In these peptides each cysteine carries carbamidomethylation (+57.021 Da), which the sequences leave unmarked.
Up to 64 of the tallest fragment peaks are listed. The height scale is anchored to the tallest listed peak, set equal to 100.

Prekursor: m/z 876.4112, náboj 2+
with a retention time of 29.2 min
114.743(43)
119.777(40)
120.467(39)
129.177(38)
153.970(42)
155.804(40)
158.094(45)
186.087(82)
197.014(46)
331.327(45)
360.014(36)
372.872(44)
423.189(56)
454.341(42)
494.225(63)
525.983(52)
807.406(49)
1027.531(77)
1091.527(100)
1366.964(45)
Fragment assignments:
1091.527: y10
186.087: b2
1027.531: y10-64
494.225: y4
423.189: y3
807.406: y7
158.094: a2
Match: ANSDSSVGNIIAEAM(ox)EK
P(correct): 80%
Other possibilities: anything else (20%)

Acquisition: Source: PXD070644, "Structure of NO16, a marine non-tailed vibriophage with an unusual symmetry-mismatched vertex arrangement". The study's record names Vibrio anguillarum and Elsinorevirus NO16. The sample: material: SDS-PAGE gel band (60 kDa) of purified phage preparation; extract: in-gel trypsin digestion. Peptides were produced with trypsin as the protease. The spectra come from Orbitrap Exploris 240, and fragmentation was by HCD.